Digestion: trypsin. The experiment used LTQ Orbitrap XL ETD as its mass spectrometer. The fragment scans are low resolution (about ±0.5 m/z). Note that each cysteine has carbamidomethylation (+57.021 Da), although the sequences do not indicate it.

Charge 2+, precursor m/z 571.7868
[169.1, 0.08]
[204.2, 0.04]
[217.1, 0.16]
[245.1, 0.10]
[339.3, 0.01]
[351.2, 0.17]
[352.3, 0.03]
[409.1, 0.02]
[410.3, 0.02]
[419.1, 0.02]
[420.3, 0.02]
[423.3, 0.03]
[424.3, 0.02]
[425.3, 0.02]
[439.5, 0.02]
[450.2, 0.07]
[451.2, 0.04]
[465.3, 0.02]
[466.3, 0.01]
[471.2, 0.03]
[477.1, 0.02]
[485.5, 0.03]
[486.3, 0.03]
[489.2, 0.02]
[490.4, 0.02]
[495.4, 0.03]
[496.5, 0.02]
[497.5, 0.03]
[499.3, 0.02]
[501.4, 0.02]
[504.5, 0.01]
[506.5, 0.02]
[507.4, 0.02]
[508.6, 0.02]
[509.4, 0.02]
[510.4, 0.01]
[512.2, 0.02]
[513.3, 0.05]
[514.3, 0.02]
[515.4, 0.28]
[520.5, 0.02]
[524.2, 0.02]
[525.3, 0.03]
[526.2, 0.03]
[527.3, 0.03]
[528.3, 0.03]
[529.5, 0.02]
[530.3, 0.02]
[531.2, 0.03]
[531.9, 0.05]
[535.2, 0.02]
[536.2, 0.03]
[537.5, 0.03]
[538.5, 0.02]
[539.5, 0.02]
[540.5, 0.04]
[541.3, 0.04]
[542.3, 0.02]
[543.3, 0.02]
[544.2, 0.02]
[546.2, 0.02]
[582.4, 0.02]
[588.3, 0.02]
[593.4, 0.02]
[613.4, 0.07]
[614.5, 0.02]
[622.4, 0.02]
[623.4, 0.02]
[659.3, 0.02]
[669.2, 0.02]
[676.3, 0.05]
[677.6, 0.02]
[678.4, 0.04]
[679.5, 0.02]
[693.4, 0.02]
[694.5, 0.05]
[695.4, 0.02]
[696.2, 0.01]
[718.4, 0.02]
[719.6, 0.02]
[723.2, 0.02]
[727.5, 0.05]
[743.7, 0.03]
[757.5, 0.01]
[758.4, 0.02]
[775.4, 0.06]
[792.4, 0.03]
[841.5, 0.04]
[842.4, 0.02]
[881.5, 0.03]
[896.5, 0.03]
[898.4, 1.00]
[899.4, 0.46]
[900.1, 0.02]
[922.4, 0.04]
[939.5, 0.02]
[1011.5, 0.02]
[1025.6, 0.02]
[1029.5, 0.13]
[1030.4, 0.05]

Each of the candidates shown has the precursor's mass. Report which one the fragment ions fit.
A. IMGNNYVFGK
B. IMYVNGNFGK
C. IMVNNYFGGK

A.

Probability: 0.99
Matched peaks:
204.2 → y2+
217.1 → a2+
245.1 → b2+
351.2 → y3+
352.3 → y3+ 13C
450.2 → y4+
512.2 → b5-H2O+
513.3 → b5-NH3+
515.4 → y9++
613.4 → y5+
614.5 → y5+ 13C
676.3 → b6-NH3+
693.4 → b6+
727.5 → y6+
775.4 → b7-NH3+
792.4 → b7+
841.5 → y7+
842.4 → y7+ 13C
881.5 → y8-NH3+
898.4 → y8+
899.4 → y8+ 13C
922.4 → b8-NH3+
939.5 → b8+
1029.5 → y9+
1030.4 → y9+ 13C